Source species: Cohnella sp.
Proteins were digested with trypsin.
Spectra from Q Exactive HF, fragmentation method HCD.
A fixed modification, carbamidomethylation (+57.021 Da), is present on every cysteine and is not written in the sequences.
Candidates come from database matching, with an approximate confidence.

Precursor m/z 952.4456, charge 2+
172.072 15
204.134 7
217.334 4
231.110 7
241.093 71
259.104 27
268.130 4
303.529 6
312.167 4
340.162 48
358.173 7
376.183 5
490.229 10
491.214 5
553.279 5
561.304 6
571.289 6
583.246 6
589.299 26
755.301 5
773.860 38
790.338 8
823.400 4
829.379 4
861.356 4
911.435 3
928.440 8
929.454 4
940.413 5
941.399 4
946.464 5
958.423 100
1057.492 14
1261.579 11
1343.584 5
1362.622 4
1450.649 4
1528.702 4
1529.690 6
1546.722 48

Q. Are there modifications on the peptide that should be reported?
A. Yes, namely deamidation on N18.

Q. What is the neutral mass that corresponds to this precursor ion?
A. The value is 1902.877 Da, the product of (m/z − 1.00728) and 2.

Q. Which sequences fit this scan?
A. NGSVPSTGFVPAGNQDGN[Deamidated]GK
Conf.: 95%

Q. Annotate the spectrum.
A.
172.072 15 b2
204.134 7 y2
217.334 4 ?
231.110 7 a3
241.093 71 b3-H2O
259.104 27 b3
268.130 4 ?
303.529 6 ?
312.167 4 ?
340.162 48 b4-H2O
358.173 7 b4
376.183 5 y4
490.229 10 internal PSTGF
491.214 5 y5
553.279 5 ?
561.304 6 ?
571.289 6 ?
583.246 6 internal PAGNQD
589.299 26 internal PSTGFV
755.301 5 ?
773.860 38 y16++
790.338 8 y8
823.400 4 y17++
829.379 4 b9-H2O
861.356 4 ?
911.435 3 ?
928.440 8 ?
929.454 4 ?
940.413 5 y10-H2O
941.399 4 y10-NH3
946.464 5 b10
958.423 100 y10
1057.492 14 y11
1261.579 11 y13
1343.584 5 ?
1362.622 4 y14
1450.649 4 ?
1528.702 4 b16
1529.690 6 y16-NH3
1546.722 48 y16

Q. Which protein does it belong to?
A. Peptide ABC transporter substrate-binding protein (KB449_21935, A0ABT6TL90, Cohnella hashimotonis), residues 355 to 374.

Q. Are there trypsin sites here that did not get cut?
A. No site was missed.